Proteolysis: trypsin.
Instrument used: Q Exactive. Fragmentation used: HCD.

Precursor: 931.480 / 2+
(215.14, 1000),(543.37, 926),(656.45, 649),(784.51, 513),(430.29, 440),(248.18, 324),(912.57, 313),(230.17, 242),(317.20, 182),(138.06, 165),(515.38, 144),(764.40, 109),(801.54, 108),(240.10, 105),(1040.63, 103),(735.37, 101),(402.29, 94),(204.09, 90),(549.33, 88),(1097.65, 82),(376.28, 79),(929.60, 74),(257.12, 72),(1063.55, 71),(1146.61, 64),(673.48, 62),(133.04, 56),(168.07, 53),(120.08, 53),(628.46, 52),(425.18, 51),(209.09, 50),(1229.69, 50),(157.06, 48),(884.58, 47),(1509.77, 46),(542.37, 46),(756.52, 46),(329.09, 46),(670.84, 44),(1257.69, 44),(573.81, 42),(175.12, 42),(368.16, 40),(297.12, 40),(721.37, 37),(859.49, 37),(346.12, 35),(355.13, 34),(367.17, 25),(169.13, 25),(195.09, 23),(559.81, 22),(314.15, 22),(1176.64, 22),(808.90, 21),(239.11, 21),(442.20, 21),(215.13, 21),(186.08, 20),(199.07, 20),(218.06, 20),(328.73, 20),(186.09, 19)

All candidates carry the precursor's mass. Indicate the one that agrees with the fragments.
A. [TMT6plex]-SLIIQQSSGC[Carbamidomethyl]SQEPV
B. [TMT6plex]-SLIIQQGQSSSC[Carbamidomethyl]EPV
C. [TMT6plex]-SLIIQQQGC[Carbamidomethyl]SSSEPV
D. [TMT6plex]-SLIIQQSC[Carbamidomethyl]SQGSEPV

C; [TMT6plex]-SLIIQQQGC[Carbamidomethyl]SSSEPV.

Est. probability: 0.99
What each peak is: 215.14 [y2+ +PV], 317.20 [b1+ +[TMT6plex]-S], 430.29 [b2+ +L], 543.37 [b3+ +I], 656.45 [b4+ +I], 784.51 [b5+ +Q], 912.57 [b6+ +Q], 1040.63 [b7+ +Q], 1097.65 [b8+ +G], 1257.69 [b9+ +C[Carbamidomethyl]], 402.29 [a2+], 515.38 [a3+], 628.46 [a4+], 756.52 [a5+], 884.58 [a6+], 1229.69 [a9+], 186.09 [int QG], 218.06 [int GC[Carbamidomethyl]], 257.12 [int QQ], 314.15 [int QQG], 346.12 [int QGC[Carbamidomethyl]], 442.20 [int QQQG], 133.04 [imm. C(cam)], 230.17 [intact tag]